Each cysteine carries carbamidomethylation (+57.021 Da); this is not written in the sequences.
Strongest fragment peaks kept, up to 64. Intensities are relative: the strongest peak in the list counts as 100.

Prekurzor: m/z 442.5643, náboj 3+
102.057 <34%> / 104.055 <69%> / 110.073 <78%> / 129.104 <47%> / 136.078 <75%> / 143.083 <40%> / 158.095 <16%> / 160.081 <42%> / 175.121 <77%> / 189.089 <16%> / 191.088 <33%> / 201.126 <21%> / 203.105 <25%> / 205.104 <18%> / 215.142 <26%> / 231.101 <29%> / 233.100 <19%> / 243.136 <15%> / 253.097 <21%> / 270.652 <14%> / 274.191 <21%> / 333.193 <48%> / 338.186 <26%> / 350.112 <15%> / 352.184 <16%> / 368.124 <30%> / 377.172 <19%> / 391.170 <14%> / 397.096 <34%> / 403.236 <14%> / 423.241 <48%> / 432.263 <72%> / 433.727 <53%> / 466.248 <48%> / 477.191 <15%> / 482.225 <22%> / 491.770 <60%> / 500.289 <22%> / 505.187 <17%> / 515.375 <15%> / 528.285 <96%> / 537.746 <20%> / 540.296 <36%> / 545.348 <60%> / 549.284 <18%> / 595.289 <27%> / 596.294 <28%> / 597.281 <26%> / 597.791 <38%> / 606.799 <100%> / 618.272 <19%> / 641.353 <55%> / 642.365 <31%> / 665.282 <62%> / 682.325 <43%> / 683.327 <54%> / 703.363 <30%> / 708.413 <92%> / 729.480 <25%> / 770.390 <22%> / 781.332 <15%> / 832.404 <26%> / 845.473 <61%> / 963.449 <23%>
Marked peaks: y1 +R 175.121 | y3 +SA 333.193 | y4 +V 432.263 | y5 +L 545.348 | y6 +Y 708.413 | y7 +H 845.473 | y7 2+ 423.241 | y8 2+ +H 491.770 | y9 2+ +D 549.284 | y10 2+ +D 606.799 | b5 618.272 | b6 +Y 781.332 | b6 2+ 391.170 | y1-NH3 158.095 | y10-H2O 2+ 597.791 | a2 201.126 | DDH internal 368.124 | DDHH internal 505.187 | imm H 110.073 | imm Y 136.078
Possible identities:
  IDDHHYLVSAR	85%
  IDDHHYIVSAR	10%
PTMs: none
Molecular formula: C58H88N18O18
Monoisotopic mass: 1324.6524 Da
Error: +14.1 ppm
Share of listed intensity explained: 41%
Cleavages seen: 9 of 10
Likely co-fragmented peptide: MTEMEYHEVR (3+, m/z 442.20): b2 233.100 | y2 274.191 | y3 403.236 | y4 540.296 | y5 703.363 | y6 832.404 | y7 963.449

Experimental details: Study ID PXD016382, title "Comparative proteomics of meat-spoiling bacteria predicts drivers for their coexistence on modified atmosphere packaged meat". Sample conditions: material: bacterial cells; medium: meat simulation medium; time: exponential growth phase. The proteins underwent trypsin digestion. The measurements used Q Exactive HF-X as the mass spectrometer and HCD for fragmentation.